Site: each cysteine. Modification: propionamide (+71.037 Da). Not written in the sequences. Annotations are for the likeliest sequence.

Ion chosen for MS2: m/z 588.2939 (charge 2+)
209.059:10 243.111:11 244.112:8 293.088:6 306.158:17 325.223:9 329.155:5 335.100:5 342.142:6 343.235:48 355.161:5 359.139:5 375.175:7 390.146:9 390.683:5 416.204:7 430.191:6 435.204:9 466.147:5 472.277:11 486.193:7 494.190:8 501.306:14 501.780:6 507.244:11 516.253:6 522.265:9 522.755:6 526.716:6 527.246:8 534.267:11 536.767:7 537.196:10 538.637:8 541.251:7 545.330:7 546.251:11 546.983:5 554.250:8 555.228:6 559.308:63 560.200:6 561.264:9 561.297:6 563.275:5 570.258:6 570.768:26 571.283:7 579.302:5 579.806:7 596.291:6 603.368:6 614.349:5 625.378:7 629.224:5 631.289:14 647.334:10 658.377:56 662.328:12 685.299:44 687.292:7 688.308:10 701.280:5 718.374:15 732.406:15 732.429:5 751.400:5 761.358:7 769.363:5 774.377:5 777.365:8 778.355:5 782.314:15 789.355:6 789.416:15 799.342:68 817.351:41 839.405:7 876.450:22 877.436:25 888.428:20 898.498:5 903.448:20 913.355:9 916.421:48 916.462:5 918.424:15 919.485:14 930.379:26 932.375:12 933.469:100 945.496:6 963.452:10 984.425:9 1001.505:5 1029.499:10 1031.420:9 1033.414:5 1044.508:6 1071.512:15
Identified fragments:
y3: 343.235
y4: 472.277
y5: 559.308
y6: 658.377
y7: 789.416
y8: 876.450
y9: 933.469
b2: 243.111
y3-H2O: 325.223
y10-NH3: 1044.508
y10-H2O++: 522.265
y10-NH3++: 522.755
Best candidate: NQGSMVSEPVK 0.99
Modified residues: none
Precursor error: +6.8 ppm
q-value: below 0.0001
Protein match: Microtubule-associated protein 6 (MAP6, Q96JE9)
Position in protein: 660-670
Protein's organism: Homo sapiens
Measured neutral mass: 1174.573 Da
Order not fixed by the main ion series: N1-Q2, P9-K11

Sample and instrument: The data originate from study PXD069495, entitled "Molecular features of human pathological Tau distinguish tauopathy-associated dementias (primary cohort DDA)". Sampled organism(s): Homo sapiens. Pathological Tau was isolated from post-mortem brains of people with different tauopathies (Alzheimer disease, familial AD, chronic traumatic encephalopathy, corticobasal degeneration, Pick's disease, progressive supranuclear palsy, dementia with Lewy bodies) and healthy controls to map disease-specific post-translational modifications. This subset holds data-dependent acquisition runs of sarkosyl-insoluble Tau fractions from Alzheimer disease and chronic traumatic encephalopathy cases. The sample: material: cerebral cortex; clinical group: Alzheimer disease; extract: sarkosyl-insoluble fraction. Protease: trypsin. Mass spectrometer: timsTOF Pro.